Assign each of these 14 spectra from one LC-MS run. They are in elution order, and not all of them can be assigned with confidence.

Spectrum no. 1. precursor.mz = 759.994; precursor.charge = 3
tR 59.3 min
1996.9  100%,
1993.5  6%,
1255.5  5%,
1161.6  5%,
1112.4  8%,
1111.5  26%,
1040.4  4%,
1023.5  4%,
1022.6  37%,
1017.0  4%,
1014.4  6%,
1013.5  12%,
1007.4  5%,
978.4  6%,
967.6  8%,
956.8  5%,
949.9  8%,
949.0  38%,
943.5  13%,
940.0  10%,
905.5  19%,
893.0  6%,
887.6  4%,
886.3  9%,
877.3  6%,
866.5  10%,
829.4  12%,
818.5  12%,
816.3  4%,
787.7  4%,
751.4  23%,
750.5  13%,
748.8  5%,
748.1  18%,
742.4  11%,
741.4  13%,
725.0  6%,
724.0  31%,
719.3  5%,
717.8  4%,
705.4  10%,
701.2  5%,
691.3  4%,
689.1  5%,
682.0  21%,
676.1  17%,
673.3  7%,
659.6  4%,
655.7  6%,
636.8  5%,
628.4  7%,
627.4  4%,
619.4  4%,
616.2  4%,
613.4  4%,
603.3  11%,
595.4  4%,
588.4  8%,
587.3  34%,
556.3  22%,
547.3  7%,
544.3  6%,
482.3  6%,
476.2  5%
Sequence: AYFSC(+71.04)TSAHTC(+57.02)TGDGTAMVAR
Certainty: leaning
Other possibilities: none close
Assigned peaks: 476.2 -> y4+, 547.3 -> y5+, 676.1 -> y19-H2O+++, 682.0 -> y19+++, 689.1 -> y13++, 701.2 -> b12++, 705.4 -> y7+, 724.0 -> y14++, 818.5 -> y16++, 866.5 -> b16++, 877.3 -> y9+, 893.0 -> b17-H2O++, 905.5 -> y17++, 940.0 -> y18-H2O++, 949.0 -> y18++, 967.6 -> b18++, 978.4 -> y10+, 1013.5 -> y19-H2O++, 1017.0 -> b19++, 1022.6 -> y19++

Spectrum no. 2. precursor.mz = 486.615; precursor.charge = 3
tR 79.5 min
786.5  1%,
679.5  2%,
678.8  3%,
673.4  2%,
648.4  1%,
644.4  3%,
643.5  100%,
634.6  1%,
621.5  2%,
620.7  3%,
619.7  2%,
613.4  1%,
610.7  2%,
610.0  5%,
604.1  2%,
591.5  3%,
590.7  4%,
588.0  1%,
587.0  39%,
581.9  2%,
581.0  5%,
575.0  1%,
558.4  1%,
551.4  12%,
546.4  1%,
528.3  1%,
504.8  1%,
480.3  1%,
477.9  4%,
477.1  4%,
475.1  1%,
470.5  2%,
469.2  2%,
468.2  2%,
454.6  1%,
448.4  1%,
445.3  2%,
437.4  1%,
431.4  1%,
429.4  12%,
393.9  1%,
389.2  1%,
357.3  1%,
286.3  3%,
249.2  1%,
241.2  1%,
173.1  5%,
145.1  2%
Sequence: TAIAIDTIIN(+0.98)QKR
Certainty: fairly confident
Other possibilities: TAIAIDTIINQ(+0.98)KR - doubtful
Too few site-determining ions to place the modification firmly.
Assigned peaks (first sequence): 173.1 -> b2+, 429.4 -> y11+++, 551.4 -> y9++, 587.0 -> y10++, 643.5 -> y11++, 678.8 -> y12++

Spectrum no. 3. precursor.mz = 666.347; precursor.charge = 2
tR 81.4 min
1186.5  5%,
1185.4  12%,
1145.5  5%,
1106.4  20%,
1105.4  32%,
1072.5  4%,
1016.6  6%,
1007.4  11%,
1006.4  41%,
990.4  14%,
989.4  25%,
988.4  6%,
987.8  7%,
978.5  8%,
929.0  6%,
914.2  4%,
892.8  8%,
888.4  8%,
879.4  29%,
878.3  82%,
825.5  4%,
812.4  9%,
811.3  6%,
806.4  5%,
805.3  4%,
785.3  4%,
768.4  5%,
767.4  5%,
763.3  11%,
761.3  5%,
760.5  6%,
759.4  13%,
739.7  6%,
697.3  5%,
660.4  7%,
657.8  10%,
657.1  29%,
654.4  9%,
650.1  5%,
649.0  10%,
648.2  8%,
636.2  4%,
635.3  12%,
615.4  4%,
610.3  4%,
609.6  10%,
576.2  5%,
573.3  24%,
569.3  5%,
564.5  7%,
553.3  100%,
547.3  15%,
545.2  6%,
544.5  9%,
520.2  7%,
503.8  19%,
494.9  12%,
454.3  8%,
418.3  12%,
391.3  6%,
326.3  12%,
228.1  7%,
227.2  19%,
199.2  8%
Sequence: LLVQN(+0.98)QDEMLK
Certainty: confident
Other possibilities: none close
Assigned peaks: 199.2 -> a2+, 227.2 -> b2+, 326.3 -> b3+, 391.3 -> y3+, 454.3 -> b4+, 494.9 -> y8-H2O++, 503.8 -> y8++, 520.2 -> y4+, 553.3 -> y9++, 569.3 -> b5+, 635.3 -> y5+, 636.2 -> y5+ isotope, 657.1 -> prec-H2O++, 697.3 -> b6+, 763.3 -> y6+, 812.4 -> b7+, 878.3 -> y7+, 879.4 -> y7+ isotope, 988.4 -> y8-H2O+, 989.4 -> y8-NH3+, 990.4 -> y8-NH3+ isotope, 1006.4 -> y8+, 1007.4 -> y8+ isotope, 1072.5 -> b9+, 1105.4 -> y9+, 1106.4 -> y9+ isotope, 1185.4 -> b10+, 1186.5 -> b10+ isotope

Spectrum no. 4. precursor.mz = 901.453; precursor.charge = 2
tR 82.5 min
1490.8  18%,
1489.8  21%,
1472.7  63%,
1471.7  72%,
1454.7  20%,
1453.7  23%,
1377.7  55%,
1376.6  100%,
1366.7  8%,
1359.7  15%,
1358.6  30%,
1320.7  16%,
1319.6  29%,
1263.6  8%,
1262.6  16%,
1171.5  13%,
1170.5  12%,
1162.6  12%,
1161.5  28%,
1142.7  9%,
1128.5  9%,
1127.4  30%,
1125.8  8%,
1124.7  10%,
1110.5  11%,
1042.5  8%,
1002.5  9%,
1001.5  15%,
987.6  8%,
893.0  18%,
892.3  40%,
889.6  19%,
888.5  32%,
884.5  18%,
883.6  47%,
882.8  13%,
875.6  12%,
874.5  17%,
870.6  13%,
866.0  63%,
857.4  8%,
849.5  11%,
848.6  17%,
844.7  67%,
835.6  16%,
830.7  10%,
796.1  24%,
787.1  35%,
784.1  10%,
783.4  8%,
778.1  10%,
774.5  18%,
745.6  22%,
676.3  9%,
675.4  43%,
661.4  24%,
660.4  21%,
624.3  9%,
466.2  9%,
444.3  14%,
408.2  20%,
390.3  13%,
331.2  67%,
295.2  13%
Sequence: NPTLGGTC(+57.02)LNVGC(+71.04)IPSK
Certainty: leaning
Other possibilities: none close
Assigned peaks: 295.2 -> b3-H2O+, 331.2 -> y3+, 408.2 -> b4-H2O+, 444.3 -> y4+, 466.2 -> b5-NH3+, 624.3 -> b7-NH3+, 660.4 -> y12++, 675.4 -> y6+, 676.3 -> y6+ isotope, 745.6 -> y14++, 774.5 -> y7+, 783.4 -> b8-H2O+, 796.1 -> y15++, 844.7 -> y16++, 888.5 -> y8+, 889.6 -> y8+ isotope, 892.3 -> prec-H2O++, 1001.5 -> y9+, 1002.5 -> y9+ isotope, 1110.5 -> b11-NH3+, 1127.4 -> b11+, 1128.5 -> b11+ isotope, 1161.5 -> y10+, 1162.6 -> y10+ isotope, 1262.6 -> y11+, 1263.6 -> y11+ isotope, 1319.6 -> y12+, 1320.7 -> y12+ isotope, 1358.6 -> b13+, 1376.6 -> y13+, 1377.7 -> y13+ isotope, 1453.7 -> b14-H2O+, 1471.7 -> b14+, 1472.7 -> b14+ isotope, 1489.8 -> y14+, 1490.8 -> y14+ isotope

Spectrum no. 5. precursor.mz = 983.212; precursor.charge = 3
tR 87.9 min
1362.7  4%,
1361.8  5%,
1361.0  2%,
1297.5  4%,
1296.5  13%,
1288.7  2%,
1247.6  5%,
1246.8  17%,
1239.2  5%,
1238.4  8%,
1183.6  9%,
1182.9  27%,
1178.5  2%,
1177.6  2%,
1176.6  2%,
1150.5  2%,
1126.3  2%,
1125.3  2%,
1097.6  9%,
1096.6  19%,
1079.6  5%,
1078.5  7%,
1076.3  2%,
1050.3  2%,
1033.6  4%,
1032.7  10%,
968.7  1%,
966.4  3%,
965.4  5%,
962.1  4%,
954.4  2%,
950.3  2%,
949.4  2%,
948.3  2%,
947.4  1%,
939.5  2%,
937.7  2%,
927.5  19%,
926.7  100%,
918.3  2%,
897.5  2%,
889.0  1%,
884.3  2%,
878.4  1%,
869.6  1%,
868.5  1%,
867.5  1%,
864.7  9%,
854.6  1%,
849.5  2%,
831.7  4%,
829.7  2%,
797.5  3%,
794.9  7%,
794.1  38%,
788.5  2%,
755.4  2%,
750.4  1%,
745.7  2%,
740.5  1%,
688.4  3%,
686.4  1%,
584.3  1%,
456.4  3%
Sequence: GSIVVQN(+0.98)GQVLPPAPPPKLDAAPAAAAAPTK
Certainty: leaning
Other possibilities: GSIVVQNGQ(+0.98)VLPPAPPPKLDAAPAAAAAPTK - doubtful
Too few site-determining ions to place the modification firmly.
Assigned peaks (first sequence): 456.4 -> b5+, 794.1 -> y17++, 797.5 -> y9+, 831.7 -> y26+++, 864.7 -> y27+++, 926.7 -> y20++, 939.5 -> y11+, 965.4 -> b10-H2O+, 966.4 -> b10-H2O+ isotope, 1032.7 -> y22++, 1078.5 -> b11-H2O+, 1096.6 -> b11+ or y23++, 1176.6 -> b12-NH3+, 1177.6 -> b12-NH3+ isotope, 1182.9 -> y25++, 1246.8 -> y26++, 1296.5 -> y27++, 1361.8 -> b14+, 1362.7 -> b14+ isotope

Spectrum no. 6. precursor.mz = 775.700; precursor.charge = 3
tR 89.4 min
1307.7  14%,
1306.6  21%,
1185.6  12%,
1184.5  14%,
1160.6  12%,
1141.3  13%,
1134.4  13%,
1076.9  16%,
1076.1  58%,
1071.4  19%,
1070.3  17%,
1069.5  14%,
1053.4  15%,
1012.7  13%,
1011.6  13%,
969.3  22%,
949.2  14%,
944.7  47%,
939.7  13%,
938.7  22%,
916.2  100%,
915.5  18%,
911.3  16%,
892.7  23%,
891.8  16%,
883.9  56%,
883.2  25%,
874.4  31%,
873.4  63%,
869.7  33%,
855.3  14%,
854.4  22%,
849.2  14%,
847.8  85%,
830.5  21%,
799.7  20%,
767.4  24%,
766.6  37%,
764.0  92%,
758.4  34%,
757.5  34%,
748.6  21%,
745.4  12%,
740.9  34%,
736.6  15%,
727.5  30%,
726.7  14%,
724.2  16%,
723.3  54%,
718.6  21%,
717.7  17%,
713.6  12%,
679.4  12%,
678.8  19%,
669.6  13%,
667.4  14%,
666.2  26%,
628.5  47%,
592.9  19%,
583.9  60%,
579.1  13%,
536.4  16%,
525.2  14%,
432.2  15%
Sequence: (+57.02)-IPSAVGYQPTLATDMGSM(+15.99)QER
Certainty: leaning
Other possibilities: none close
Assigned peaks: 432.2 -> y3+, 536.4 -> b10++, 579.1 -> y4+, 583.9 -> b11-H2O++, 592.9 -> b11++, 628.5 -> b12++, 666.2 -> y5+, 667.4 -> y5+ isotope, 678.8 -> b13++ or y12++, 723.3 -> y6+, 724.2 -> y6+ isotope, 736.6 -> b14++, 745.4 -> b7+, 830.5 -> b16++, 854.4 -> y7+, 855.3 -> y7+ isotope, 873.4 -> b8+, 874.4 -> b8+ isotope, 969.3 -> y8+, 1011.6 -> b19++, 1070.3 -> y9+, 1076.1 -> b20++, 1184.5 -> b11+, 1185.6 -> b11+ isotope

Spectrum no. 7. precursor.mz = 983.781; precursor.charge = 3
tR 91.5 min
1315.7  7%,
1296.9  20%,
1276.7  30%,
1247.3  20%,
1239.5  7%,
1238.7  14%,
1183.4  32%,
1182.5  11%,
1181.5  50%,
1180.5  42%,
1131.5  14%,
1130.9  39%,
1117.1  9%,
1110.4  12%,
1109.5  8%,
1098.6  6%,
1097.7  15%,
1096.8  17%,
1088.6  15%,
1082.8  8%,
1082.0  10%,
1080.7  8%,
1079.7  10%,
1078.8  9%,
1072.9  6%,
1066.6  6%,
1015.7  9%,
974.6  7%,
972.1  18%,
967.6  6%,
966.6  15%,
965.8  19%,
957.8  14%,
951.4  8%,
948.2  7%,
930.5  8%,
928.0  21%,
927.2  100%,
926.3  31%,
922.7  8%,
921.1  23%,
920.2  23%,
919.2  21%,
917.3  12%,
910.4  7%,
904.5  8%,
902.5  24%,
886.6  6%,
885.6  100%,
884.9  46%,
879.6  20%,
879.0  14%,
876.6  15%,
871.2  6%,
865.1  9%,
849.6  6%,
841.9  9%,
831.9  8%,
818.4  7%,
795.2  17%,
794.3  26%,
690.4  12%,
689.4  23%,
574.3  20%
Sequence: GFDPGQDTYQAPPADGSGVSVNVDPNSTR picked at isotope +1
Certainty: leaning
Other possibilities: GFDPGQDTYQ(+0.98)APPADGSGVSVNVDPNSTR - doubtful
Deamidation and a 13C precursor both add about 1 Da.
Assigned peaks (first sequence): 574.3 -> y5+, 689.4 -> y6+, 690.4 -> y6+ isotope, 818.4 -> b8+, 884.9 -> y18++, 902.5 -> y8+, 974.6 -> b20++, 1088.6 -> y10+, 1109.5 -> b10+, 1130.9 -> b23++, 1180.5 -> b11+

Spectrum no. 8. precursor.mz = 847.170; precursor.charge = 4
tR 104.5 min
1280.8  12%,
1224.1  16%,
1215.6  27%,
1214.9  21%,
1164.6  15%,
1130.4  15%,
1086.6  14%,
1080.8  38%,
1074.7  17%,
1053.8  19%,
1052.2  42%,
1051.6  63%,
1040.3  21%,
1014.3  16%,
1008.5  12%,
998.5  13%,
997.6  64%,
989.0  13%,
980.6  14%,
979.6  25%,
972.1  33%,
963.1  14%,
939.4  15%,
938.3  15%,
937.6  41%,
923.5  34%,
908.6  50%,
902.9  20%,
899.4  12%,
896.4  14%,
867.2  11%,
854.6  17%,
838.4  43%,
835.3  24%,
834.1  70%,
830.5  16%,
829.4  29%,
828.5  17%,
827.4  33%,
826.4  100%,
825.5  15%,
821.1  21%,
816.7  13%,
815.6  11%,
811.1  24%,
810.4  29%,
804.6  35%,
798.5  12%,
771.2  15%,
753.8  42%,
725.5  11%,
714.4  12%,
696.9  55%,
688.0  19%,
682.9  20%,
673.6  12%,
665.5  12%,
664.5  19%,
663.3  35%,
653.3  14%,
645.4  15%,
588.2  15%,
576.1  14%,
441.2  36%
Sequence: YNDVTHIGYTDLPSRLPTQSSTLYSNN(+0.98)ISK
Certainty: tentative
Other possibilities: YNDVTHIGYTDLPSRLPTQSSTLYSN(+0.98)NISK - tentative
Too few site-determining ions to place the modification firmly.
Assigned peaks (first sequence): 576.1 -> y5+ or b5-NH3+, 645.4 -> y6-H2O+, 663.3 -> y6+, 696.9 -> b12++, 753.8 -> b20+++, 816.7 -> b22+++, 826.4 -> y7+, 867.2 -> b15++, 908.6 -> b24+++, 923.5 -> b16++, 937.6 -> b25+++, 939.4 -> y8+, 963.1 -> b17-H2O++, 972.1 -> b17++, 997.6 -> y18++, 1040.3 -> y9+, 1051.6 -> b28+++, 1080.8 -> b29+++, 1086.6 -> b19++, 1130.4 -> b20++, 1164.6 -> b10+ or b21-H2O++, 1224.1 -> b22++, 1280.8 -> b23++

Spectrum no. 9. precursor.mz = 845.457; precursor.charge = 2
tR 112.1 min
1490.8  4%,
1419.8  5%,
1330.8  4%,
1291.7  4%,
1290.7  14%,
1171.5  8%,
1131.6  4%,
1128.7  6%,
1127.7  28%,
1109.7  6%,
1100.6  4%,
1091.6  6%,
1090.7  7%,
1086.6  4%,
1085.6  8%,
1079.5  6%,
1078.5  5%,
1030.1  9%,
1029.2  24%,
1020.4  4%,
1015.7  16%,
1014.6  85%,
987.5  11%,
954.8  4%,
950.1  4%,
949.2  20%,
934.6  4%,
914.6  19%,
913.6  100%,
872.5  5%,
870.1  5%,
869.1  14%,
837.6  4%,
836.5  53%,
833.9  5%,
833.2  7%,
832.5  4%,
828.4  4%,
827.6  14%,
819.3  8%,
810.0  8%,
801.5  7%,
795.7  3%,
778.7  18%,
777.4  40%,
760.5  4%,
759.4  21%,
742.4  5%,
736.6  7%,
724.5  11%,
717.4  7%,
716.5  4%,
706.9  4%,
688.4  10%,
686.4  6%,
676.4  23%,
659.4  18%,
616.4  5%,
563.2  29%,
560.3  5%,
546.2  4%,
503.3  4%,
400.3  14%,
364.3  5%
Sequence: (+57.02)-AAAEYLTPVTLELGGK
Certainty: leaning
Other possibilities: none close
Assigned peaks: 400.3 -> b4+, 503.3 -> y5+, 546.2 -> b5-NH3+, 563.2 -> b5+, 616.4 -> y6+, 676.4 -> b6+, 717.4 -> y7+, 759.4 -> b7-H2O+, 760.5 -> b7-H2O+ isotope, 777.4 -> b7+, 836.5 -> prec-H2O++, 913.6 -> y9+, 914.6 -> y9+ isotope, 1014.6 -> y10+, 1015.7 -> y10+ isotope, 1109.7 -> y11-H2O+, 1127.7 -> y11+, 1128.7 -> y11+ isotope, 1290.7 -> y12+, 1291.7 -> y12+ isotope, 1419.8 -> y13+, 1490.8 -> y14+

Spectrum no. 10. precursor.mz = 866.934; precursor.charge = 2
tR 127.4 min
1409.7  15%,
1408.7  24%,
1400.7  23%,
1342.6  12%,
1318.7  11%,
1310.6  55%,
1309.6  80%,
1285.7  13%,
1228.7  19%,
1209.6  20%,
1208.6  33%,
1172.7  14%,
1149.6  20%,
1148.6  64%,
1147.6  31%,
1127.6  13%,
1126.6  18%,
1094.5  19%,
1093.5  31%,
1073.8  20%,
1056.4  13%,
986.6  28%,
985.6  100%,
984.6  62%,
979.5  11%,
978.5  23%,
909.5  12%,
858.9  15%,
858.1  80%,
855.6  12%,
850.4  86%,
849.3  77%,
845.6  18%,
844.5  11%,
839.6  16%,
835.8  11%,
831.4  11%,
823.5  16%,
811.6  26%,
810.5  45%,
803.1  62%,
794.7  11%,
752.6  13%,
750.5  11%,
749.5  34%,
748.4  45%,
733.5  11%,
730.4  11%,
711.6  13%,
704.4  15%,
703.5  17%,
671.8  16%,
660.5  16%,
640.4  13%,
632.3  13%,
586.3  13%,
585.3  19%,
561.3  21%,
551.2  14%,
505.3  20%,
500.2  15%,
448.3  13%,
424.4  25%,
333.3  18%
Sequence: AGPVVTDN(+0.98)GNFVLDWK
Certainty: fairly confident
Other possibilities: AGPVVTDNGN(+0.98)FVLDWK - doubtful
Too few site-determining ions to place the modification firmly.
Assigned peaks (first sequence): 333.3 -> y2+, 424.4 -> b5+, 448.3 -> y3+, 561.3 -> y4+, 640.4 -> b7+, 660.5 -> y5+, 803.1 -> y14++, 831.4 -> y15++, 858.1 -> prec-H2O++, 978.5 -> y8+, 979.5 -> y8+ isotope, 1056.4 -> b11-NH3+, 1093.5 -> y9+, 1094.5 -> y9+ isotope, 1172.7 -> b12+, 1208.6 -> y10+, 1209.6 -> y10+ isotope, 1285.7 -> b13+, 1309.6 -> y11+, 1310.6 -> y11+ isotope, 1400.7 -> b14+, 1408.7 -> y12+, 1409.7 -> y12+ isotope

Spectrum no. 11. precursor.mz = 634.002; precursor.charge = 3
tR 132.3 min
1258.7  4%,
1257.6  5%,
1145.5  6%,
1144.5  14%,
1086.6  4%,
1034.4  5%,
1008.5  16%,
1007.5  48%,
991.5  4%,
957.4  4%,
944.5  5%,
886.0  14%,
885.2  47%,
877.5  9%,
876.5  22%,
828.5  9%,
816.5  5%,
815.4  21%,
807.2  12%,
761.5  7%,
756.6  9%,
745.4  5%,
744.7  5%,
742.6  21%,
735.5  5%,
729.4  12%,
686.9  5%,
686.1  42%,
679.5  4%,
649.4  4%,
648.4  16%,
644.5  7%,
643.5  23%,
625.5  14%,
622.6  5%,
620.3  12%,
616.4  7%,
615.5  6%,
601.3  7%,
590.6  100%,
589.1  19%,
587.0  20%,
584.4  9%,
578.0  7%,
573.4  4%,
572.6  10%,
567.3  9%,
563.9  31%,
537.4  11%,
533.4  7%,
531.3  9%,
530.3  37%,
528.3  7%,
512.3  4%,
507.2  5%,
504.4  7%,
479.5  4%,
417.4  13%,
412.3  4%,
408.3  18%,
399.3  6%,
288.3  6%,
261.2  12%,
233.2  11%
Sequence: GLAGIC(+57.02)N(+0.98)GGGGASAILIERL
Certainty: leaning
Other possibilities: none close
Assigned peaks: 288.3 -> y2+, 399.3 -> y3-H2O+, 412.3 -> b5+, 417.4 -> y3+, 512.3 -> y4-H2O+, 528.3 -> b13-H2O++, 530.3 -> y4+, 531.3 -> y4+ isotope, 537.4 -> b13++, 563.9 -> b14-H2O++, 572.6 -> b14++, 620.3 -> b15-H2O++, 625.5 -> y5-H2O+, 643.5 -> y5+, 644.5 -> y5+ isotope, 686.1 -> b16++, 742.6 -> b17++, 756.6 -> y6+, 807.2 -> b18++, 885.2 -> b19++, 1144.5 -> b14+, 1145.5 -> b14+ isotope, 1257.6 -> b15+, 1258.7 -> b15+ isotope

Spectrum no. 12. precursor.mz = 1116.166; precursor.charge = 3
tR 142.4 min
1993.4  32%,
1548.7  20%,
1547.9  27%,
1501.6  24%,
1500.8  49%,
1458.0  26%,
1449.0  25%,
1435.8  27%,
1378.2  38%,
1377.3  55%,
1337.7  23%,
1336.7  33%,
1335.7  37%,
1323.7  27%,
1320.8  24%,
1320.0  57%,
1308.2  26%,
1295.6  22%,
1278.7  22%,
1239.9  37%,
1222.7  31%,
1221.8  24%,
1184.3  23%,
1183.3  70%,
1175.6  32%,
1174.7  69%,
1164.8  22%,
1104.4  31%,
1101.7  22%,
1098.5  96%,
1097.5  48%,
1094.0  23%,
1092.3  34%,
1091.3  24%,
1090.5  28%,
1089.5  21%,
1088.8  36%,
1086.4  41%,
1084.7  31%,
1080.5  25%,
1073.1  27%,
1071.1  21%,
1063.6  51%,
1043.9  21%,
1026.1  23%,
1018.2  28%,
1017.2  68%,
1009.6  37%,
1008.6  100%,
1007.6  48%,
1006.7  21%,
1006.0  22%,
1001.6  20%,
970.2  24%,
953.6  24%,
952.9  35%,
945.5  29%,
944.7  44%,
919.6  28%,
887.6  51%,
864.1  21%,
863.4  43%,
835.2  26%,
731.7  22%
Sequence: ESESC(+57.02)DC(+57.02)LQGFQMTHSLGGGTGSGMGTLLISK picked at isotope +1
Certainty: fairly confident
Other possibilities: none close
Assigned peaks: 731.7 -> y7+, 887.6 -> y19++, 919.6 -> y9+, 952.9 -> y20++, 1006.0 -> b17++, 1006.7 -> y10+, 1017.2 -> y21++, 1043.9 -> y30+++, 1063.6 -> y11+, 1073.1 -> y31+++, 1090.5 -> y22++, 1164.8 -> y12+, 1183.3 -> y24++, 1221.8 -> y13+, 1239.9 -> y25++, 1278.7 -> y14+, 1295.6 -> b11-H2O+, 1308.2 -> b25++, 1320.0 -> y26++, 1335.7 -> y15+, 1377.3 -> y27++, 1449.0 -> y16+ or y28-NH3++, 1500.8 -> y29++, 1547.9 -> b30-H2O++

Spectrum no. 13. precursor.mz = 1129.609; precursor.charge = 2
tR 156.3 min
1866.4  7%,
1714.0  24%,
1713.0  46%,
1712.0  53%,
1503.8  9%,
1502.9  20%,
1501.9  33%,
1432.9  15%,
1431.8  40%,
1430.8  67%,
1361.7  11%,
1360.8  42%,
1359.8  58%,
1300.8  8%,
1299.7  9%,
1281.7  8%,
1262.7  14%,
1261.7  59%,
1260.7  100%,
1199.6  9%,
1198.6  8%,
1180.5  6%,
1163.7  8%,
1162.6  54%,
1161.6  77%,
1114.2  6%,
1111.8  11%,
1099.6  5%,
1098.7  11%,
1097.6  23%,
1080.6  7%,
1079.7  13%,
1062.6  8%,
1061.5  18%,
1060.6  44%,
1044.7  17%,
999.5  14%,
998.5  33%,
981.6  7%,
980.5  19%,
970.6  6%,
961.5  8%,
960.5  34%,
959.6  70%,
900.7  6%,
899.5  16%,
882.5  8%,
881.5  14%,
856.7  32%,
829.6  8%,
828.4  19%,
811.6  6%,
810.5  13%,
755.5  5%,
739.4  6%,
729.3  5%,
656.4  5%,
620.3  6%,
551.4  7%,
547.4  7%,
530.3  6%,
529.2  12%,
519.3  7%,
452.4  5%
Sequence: GIGN(+0.98)GFPLAAVVTTPEIALSMAK
Certainty: fairly confident
Other possibilities: none close
Assigned peaks: 519.3 -> a6+, 529.2 -> b6-H2O+, 547.4 -> b6+, 620.3 -> y6+, 729.3 -> a8+, 739.4 -> b8-H2O+, 810.5 -> b9-H2O+, 811.6 -> b9-H2O+ isotope, 828.4 -> b9+, 829.6 -> b9+ isotope, 856.7 -> y17++, 881.5 -> b10-H2O+, 899.5 -> b10+, 900.7 -> b10+ isotope, 959.6 -> y9+, 960.5 -> y9+ isotope, 970.6 -> a11+, 980.5 -> b11-H2O+, 998.5 -> b11+, 999.5 -> b11+ isotope, 1044.7 -> y21++, 1060.6 -> y10+, 1061.5 -> y10+ isotope, 1079.7 -> b12-H2O+, 1097.6 -> b12+, 1098.7 -> b12+ isotope, 1161.6 -> y11+, 1162.6 -> y11+ isotope, 1198.6 -> b13+, 1260.7 -> y12+, 1261.7 -> y12+ isotope, 1281.7 -> b14-H2O+, 1299.7 -> b14+, 1300.8 -> b14+ isotope, 1359.8 -> y13+, 1360.8 -> y13+ isotope, 1430.8 -> y14+, 1431.8 -> y14+ isotope, 1501.9 -> y15+, 1502.9 -> y15+ isotope, 1712.0 -> y17+, 1713.0 -> y17+ isotope

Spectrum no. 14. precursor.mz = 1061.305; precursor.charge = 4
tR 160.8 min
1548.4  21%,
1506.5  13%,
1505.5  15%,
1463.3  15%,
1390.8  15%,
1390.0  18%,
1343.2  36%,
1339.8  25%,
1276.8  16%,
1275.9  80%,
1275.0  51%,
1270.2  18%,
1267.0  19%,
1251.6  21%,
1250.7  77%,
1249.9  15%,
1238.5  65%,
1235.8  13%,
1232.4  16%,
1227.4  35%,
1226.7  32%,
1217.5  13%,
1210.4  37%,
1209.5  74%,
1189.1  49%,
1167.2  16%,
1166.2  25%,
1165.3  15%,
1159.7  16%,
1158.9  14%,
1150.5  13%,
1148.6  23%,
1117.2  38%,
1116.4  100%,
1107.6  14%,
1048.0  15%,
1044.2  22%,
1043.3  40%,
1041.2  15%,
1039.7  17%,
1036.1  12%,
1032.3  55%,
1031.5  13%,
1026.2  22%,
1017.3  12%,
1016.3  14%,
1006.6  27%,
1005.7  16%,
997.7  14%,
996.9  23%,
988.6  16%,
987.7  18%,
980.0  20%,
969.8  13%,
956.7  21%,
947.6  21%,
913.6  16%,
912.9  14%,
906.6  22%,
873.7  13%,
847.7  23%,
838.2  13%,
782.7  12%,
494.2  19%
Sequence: TDTVLPIHAEAPAFTEMSVEQEVLETGIKVVDLLAPYSK picked at isotope +1
Certainty: leaning
Other possibilities: TDTVLPIHAEAPAFTEMSVEQ(+0.98)EVLETGIKVVDLLAPYSK - doubtful
Deamidation and a 13C precursor both add about 1 Da.
Assigned peaks (first sequence): 494.2 -> y4+, 847.7 -> b16++, 873.7 -> y16++, 906.6 -> y8+, 912.9 -> b17++, 956.7 -> b18++, 1005.7 -> y9+, 1032.3 -> y28+++, 1116.4 -> y20++, 1148.6 -> b11+, 1209.5 -> y22++, 1226.7 -> b34+++, 1275.0 -> y23++, 1275.9 -> y35+++, 1390.0 -> y25++, 1463.3 -> y26++, 1505.5 -> b28++

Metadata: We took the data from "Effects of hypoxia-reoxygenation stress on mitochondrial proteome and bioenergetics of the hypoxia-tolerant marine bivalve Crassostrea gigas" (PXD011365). The sample material stems from Magallana gigas. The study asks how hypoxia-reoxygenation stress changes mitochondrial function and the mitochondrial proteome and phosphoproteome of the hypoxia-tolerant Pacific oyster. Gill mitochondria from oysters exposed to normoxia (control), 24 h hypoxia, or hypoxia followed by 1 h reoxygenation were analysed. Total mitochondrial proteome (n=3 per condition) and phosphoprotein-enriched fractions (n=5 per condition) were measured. Sample conditions: material: gill mitochondria; extract: phosphoprotein-enriched mitochondrial proteins. Enzymatic digestion was performed using trypsin. Fragmentation type: CID. Expect fragment mass errors of up to 0.5 m/z.